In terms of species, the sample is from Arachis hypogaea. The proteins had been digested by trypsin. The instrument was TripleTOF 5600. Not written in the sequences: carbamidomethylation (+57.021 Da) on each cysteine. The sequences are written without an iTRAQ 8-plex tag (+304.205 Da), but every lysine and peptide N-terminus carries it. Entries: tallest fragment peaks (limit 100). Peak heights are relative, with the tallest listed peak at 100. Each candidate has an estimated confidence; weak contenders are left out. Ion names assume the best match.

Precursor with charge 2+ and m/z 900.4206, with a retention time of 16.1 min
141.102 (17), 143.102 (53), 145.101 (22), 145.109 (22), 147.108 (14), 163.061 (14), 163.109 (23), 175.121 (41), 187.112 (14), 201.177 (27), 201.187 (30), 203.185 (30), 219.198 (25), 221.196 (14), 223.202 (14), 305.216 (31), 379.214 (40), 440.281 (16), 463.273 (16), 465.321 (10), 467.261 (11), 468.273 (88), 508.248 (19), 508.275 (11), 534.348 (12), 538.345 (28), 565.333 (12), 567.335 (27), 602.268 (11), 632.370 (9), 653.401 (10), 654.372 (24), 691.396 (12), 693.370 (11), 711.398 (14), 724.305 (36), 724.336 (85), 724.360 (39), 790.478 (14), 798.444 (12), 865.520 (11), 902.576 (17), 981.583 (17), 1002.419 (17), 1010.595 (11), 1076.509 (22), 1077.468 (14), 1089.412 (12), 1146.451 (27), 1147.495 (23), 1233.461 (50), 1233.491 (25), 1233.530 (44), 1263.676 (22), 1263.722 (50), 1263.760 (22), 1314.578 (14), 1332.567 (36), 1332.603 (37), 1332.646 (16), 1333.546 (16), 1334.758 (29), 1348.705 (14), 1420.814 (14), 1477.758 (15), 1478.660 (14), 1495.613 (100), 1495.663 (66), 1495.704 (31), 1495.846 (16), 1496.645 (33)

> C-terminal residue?
R = arginine.

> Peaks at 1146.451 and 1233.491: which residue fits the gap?
A difference of 87.040 is observed; it matches serine (S), residue mass 87.032.

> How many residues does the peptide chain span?
Number of residues: 13.

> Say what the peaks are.
468.273,b1
724.336,y6
175.121,y1
379.214,y3
1332.567,y12
567.335,b2
1146.451,y10
1233.491,y11
654.372,b3
1076.509,b7
508.248,y4
1002.419,y8
440.281,a1
1478.660,b11
711.398,b4
1314.578,y12-H2O
798.444,b5

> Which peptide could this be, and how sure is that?
YVSGSYDSEEGFR
Conf.: very high
Other contenders: none

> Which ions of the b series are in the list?
b1, b2, b3, b4, b5, b7 and b11.

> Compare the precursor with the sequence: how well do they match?
Calculated m/z: 900.4231; error: -2.8 ppm.

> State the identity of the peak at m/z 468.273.
The peak at m/z 468.273 belongs to b1, i.e. the first residue (Y), charge 1+.

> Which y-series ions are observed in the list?
y1, y3, y4, y6, y8, y10, y11 and y12.